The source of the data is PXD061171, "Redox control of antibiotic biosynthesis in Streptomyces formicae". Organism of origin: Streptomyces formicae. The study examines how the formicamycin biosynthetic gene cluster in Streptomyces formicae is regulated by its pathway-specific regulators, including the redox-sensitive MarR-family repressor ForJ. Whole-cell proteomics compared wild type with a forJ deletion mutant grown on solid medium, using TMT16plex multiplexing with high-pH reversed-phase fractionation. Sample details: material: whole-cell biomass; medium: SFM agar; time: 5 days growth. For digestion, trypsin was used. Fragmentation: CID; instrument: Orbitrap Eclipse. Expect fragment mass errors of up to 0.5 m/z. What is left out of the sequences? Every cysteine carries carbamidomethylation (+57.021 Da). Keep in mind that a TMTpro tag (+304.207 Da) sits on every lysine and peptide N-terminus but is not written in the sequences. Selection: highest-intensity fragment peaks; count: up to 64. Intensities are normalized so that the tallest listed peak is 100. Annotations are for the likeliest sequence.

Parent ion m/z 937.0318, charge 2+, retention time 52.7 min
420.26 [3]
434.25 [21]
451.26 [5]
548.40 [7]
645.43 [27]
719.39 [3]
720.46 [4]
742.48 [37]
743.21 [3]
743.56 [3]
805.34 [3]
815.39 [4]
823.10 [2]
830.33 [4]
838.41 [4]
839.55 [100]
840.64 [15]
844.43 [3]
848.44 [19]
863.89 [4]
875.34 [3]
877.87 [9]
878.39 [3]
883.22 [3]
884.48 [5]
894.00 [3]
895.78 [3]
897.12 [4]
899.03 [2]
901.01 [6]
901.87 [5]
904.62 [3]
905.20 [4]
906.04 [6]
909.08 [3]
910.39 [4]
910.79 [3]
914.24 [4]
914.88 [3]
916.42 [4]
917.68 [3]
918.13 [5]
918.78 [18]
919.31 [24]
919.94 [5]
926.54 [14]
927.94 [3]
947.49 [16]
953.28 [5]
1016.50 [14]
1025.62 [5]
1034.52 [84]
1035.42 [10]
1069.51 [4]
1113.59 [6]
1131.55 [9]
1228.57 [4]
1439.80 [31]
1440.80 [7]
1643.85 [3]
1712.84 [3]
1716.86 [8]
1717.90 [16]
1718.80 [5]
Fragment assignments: y(1) +K = 451.26 | y(2) +P = 548.40 | y(3) +P = 645.43 | y(4) +P = 742.48 | y(5) +P = 839.55 | y(6) +S = 926.54 | y(7) +V = 1025.62 | y(11) = 1439.80 | y(11)++ = 720.46 | b(1) +E = 434.25 | b(4) +PST = 719.39 | b(5) +E = 848.44 | b(6) +V = 947.49 | b(7) +S = 1034.52 | b(8) +P = 1131.55 | b(9) +P = 1228.57 | b(5)-H2O = 830.33 | b(7)-H2O = 1016.50 | b(8)-H2O = 1113.59 | y(5) isotope = 840.64 | b(7) isotope = 1035.42 | y(11) isotope = 1440.80
Possible sequences:
1. EPSTEVSPPPPK (confident, 99%)
Theoretical neutral mass: 1872.0490 Da
Mass error: +0.0 ppm
Matched intensity: 68%
Bond coverage: 9 of 11
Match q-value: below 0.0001
Organism: Streptomyces formicae
Observed mass: 1872.049 Da
Order taken from the database: P2-T4